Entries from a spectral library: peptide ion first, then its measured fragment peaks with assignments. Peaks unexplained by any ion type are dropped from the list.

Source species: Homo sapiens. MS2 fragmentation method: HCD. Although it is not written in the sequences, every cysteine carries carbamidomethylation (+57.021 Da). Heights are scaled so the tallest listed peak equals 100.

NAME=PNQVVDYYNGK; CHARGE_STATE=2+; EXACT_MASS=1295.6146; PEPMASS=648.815
#  m/z  Intensität  Zuordnung
1  129.1024  100  y1-H2O
2  130.0866  20  y1-NH3
3  136.0757  54  immonium Y
4  147.1127  59  y1
5  187.1082  95  y2-NH3
6  204.1347  19  y2
7  212.1036  59  b2
8  301.1519  16  y3-NH3
9  314.1696  14  int. VVD
10  318.1785  17  y3
11  323.1357  11  b3-NH3
12  340.1623  85  b3
13  411.2359  12  a4
14  439.2307  45  b4
15  481.2407  23  y4
16  644.3038  70  y5
17  653.3237  14  b6
18  759.3237  68  y6
19  858.3936  91  y7
20  957.4690  49  y8
Estimated probability: 0.99

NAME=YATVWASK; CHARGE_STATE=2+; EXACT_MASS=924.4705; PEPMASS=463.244
#  m/z  Intensität  Zuordnung
1  129.1029  11  y1-H2O
2  130.0867  4  y1-NH3
3  136.0762  100  immonium Y
4  147.1133  7  y1
5  155.0821  4  int. AT-H2O
6  159.0921  10  immonium W
7  173.0926  8  int. AT
8  173.1289  5  int. TV-CO
9  183.1132  2  int. TV-H2O
10  201.1241  3  int. TV
11  207.1134  45  a2
12  216.1347  2  y2-H2O
13  234.1455  10  y2
14  235.1084  19  b2
15  258.1239  2  int. WA
16  286.1558  1  int. VW
17  305.1829  12  y3
18  318.1447  3  b3-H2O
19  336.1568  2  b3
20  345.1565  2  int. WAS
21  372.7057  2  y7-H2O++
22  387.2034  4  int. TVW
23  458.2420  3  int. ATVW
24  473.2537  1  y4-H2O
25  491.2627  20  y4
26  590.3327  8  y5
27  673.3675  2  y6-H2O
28  691.3792  34  y6
29  744.4041  6  y7-H2O
30  762.4164  18  y7
Estimated probability: 0.99